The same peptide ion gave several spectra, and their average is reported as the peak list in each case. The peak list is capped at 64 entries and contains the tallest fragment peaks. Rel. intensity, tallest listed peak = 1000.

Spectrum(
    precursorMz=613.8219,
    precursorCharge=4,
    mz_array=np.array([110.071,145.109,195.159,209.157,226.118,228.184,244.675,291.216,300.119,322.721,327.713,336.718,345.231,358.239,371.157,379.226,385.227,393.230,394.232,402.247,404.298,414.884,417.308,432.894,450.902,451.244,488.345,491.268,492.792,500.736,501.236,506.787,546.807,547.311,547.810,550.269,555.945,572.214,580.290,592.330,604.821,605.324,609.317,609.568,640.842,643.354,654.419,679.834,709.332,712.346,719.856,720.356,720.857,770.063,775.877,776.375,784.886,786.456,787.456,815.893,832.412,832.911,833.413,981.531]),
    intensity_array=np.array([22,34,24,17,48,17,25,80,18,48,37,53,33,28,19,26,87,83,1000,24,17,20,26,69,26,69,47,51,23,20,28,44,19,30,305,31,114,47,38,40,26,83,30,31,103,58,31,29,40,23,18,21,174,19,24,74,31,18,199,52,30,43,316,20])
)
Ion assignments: 291.216 (y1) | 451.244 (y2) | 580.290 (y3) | 709.332 (y4) | 981.531 (y5) | 491.268 (y5^2+) | 547.810 (y6^2+) | 605.324 (y7^2+) | 640.842 (y8^2+) | 720.857 (y9^2+) | 784.886 (y10^2+) | 833.413 (y11^2+) | 555.945 (y11^3+) | 417.308 (b1) | 209.157 (b1^2+) | 488.345 (b2) | 244.675 (b2^2+) | 336.718 (b4^2+) | 787.456 (b5) | 394.232 (b5^2+) | 506.787 (b7^2+) | 679.834 (b10^2+) | 712.346 (y9-NH3^2+) | 775.877 (y10-H2O^2+) | 776.375 (y10-NH3^2+) | 654.419 (b4-H2O) | 327.713 (b4-H2O^2+) | 385.227 (b5-H2O^2+) | 609.317 (precursor-H2O^4+) | 609.568 (precursor-NH3^4+) | 226.118 (int PQ) | 300.119 (int PSD) | 371.157 (int APSD) | 402.247 (int K(+144.10)E) | 572.214 (int PQC(+57.02)AD) | 145.109 (intact tag)
Leading candidate: (+144.10)-K(+144.10)APSDPQC(+57.02)ADIK(+144.10)EEC(+57.02)K(+144.10)
Certainty: very high
Also possible: none close
Mods: an iTRAQ 4-plex tag on the N-terminus, an iTRAQ 4-plex tag on K1, carbamidomethylation on C8, an iTRAQ 4-plex tag on K12, carbamidomethylation on C15 and an iTRAQ 4-plex tag on K16
Molecular formula: C92[13C]12H174N26[15N]4O33S2
Share of listed intensity explained: 79%
Bonds covered: 14 of 15
Source protein: Merozoite surface protein 9 (MSP9, Q8I5D2)
Residues: 62-77
Species: Plasmodium falciparum

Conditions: This one is from Plasmodium falciparum. Fragmentation | HCD.